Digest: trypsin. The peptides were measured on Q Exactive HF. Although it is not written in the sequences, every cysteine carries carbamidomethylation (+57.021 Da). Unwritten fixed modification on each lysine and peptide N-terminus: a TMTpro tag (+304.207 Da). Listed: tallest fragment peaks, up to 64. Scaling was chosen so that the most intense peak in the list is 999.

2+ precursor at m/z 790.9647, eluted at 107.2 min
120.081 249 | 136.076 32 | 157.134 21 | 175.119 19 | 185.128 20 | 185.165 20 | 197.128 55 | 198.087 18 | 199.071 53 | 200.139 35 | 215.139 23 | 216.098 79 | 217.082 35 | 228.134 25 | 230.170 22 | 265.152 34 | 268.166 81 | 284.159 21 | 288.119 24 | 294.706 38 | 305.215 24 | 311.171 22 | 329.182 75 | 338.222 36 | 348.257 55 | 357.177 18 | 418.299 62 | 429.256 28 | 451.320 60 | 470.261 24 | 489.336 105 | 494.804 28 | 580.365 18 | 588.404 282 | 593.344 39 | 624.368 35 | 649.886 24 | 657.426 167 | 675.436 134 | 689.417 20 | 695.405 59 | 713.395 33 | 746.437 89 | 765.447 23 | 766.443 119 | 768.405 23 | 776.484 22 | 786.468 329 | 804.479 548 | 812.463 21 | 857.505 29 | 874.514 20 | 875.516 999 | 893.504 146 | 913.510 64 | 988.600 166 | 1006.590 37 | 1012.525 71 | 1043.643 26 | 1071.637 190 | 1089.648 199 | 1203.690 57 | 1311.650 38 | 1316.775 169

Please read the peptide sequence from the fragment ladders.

The precursor m/z of 790.9647 at charge 2+ translates to a neutral mass of 1579.915 Da.

b series | from N-terminus | start H+ (1.007):
b1 418.299: +417.292 = L/I with the terminal +304.21
b2 489.336: +71.037 = A
b3 588.404: +99.068 = V
b4 675.436: +87.032 = S
b5 804.479: +129.043 = E
b6 875.516: +71.037 = A
b7 988.600: +113.084 = L/I
b8 1089.648: +101.048 = T
b9 1203.690: +114.042 = N
b10 1316.775: +113.085 = L/I
Delta mass, final b ion to full peptide (MH+ minus water): 246.14 = possibly F + V

Sequence with mass gaps: LAVSEALTNL<gap 246.14>. Leu and Ile weigh the same, so both are written L.

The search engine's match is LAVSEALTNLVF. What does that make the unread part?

The gap of 246.14 is VF, calculated 246.137.
Calculated mass 1579.915 Da; observed 1579.915 Da.

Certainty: 99%
Ion assignments:
265.152,y2+
418.299,b1+
489.336,b2+
588.404,b3+
675.436,b4+
804.479,b5+
875.516,b6+
988.600,b7+
1089.648,b8+
1203.690,b9+
1316.775,b10+
657.426,b4-H2O+
786.468,b5-H2O+
857.505,b6-H2O+
1071.637,b8-H2O+
776.484,a5+
157.134,int AL-CO
185.128,int AL
197.128,int LT-H2O
198.087,int TN-H2O
199.071,int SE-H2O
200.139,int NL-CO
215.139,int LT
216.098,int TN
217.082,int SE
228.134,int NL
288.119,int SEA
311.171,int LTN-H2O
329.182,int LTN
120.081,immonium F
305.215,whole tag